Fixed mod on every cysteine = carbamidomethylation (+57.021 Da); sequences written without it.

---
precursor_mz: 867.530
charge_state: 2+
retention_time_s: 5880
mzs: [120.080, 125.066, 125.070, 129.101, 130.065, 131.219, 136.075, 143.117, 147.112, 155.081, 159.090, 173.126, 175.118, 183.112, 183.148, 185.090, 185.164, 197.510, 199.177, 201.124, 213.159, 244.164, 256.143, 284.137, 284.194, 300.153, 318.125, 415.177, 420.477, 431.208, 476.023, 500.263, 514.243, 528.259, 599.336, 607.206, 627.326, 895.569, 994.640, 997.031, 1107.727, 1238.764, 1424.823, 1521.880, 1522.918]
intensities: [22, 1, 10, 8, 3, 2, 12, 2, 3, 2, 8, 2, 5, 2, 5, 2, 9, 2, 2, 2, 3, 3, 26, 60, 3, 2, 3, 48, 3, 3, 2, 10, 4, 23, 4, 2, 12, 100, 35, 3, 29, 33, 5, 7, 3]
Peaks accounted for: y1 +R 175.118, y8 895.569, y9 +V 994.640, y10 +I 1107.727, y11 +M 1238.764, y12 +W 1424.823, y13 +P 1521.880, b2 +IV 213.159, b5 +PWM 627.326, a2 185.164, a5 599.336, int PW-CO 256.143, int PW 284.137, int WM 318.125, int PWM 415.177, int WMI 431.208, int VPWM 514.243, int PWMI 528.259, imm(W) 159.090
Sequence: IVPWMIVPLIQGVLR
Conf.: 99%
Mods: none | Chemical formula: C84H140N20O17S | Theoretical neutral mass: 1733.0426 Da | Explained intensity: 79% | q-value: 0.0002 | Protein: Iron starvation induced protein (ISIP2A, B7FYL2) | Protein positions: 376-390 | Order taken from the database: I1-V2, P8-L14

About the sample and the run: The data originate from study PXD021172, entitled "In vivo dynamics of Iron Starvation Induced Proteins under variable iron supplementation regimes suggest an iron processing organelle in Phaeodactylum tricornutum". Organism of origin: Phaeodactylum tricornutum. The sample: material: cells. The peptides result from digestion with trypsin. Instrument | Q Exactive Plus.